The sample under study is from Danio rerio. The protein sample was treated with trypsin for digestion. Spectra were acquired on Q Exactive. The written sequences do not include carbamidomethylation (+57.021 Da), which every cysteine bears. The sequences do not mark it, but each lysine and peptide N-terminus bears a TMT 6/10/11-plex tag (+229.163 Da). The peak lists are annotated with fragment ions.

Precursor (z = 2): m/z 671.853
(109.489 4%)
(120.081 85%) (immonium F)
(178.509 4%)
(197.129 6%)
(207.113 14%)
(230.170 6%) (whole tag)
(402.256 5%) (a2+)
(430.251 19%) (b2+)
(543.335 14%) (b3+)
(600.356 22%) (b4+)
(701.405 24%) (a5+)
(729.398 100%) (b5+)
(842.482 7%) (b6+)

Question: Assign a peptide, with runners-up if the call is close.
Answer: AELGELTSFF
Certainty: 99%
Next best: n/a

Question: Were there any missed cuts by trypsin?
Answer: The peptide contains none.

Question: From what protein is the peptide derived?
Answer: Ependymin (epdl2, F1R8R9), residues 166 to 175.

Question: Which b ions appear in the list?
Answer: b2, b3, b4, b5 and b6.

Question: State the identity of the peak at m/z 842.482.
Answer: m/z 842.482 = b6+; the first 6 residues (AELGEL), charge 1+.